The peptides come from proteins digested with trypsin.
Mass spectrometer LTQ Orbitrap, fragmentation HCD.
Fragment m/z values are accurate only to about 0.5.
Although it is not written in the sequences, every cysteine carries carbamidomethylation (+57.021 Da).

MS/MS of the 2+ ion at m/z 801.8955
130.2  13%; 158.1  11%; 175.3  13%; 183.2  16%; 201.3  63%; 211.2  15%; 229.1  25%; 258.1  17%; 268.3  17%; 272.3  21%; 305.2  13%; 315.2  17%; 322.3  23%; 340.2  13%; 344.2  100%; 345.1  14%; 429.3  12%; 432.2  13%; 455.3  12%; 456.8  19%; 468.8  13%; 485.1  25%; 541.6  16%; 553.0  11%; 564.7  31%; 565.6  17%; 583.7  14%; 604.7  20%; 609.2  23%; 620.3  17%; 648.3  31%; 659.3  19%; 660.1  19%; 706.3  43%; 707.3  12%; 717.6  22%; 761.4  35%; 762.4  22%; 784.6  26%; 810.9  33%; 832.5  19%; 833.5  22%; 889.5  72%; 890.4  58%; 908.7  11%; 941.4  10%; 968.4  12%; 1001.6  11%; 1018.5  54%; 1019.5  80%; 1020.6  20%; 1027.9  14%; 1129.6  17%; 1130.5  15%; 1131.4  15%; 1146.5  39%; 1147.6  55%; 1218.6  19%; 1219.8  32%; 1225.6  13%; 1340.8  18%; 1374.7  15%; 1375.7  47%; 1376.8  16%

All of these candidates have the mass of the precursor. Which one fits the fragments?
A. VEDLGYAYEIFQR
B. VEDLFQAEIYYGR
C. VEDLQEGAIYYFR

Candidate C. The matched b and y ions number 6 for A, 7 for B and 13 for C.

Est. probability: 0.99
Peak labels: 344.2 is b_3, 889.5 is y_7, 201.3 is a_2, 1018.5 is y_8, 1146.5 is y_9, 761.4 is y_5, 648.3 is y_4, 229.1 is b_2, 485.1 is y_3, 762.4 is y_5 iso1, 832.5 is y_6, 1374.7 is y_11, 305.2 is y_2-NH3, 429.3 is a_4, 158.1 is y_1-NH3